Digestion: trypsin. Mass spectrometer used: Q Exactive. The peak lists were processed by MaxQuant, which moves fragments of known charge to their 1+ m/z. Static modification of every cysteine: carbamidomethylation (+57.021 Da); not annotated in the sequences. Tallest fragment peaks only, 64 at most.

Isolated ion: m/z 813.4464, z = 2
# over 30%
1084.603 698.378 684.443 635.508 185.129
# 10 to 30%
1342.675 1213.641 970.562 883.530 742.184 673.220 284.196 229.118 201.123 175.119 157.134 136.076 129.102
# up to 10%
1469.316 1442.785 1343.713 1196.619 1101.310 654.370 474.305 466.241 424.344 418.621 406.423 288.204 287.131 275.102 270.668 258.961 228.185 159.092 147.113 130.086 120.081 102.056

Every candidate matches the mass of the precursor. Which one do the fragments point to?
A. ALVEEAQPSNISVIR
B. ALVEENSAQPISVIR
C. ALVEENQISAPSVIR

Candidate B.

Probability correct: 0.99
Fragment annotation: 102.056 -> immonium E; 157.134 -> a2; 175.119 -> y1; 185.129 -> b2; 201.123 -> int(IS); 229.118 -> int(VE); 284.196 -> b3; 288.204 -> y2; 474.305 -> y4; 684.443 -> y6; 883.530 -> y8; 970.562 -> y9; 1084.603 -> y10; 1196.619 -> y11-17; 1213.641 -> y11; 1342.675 -> y12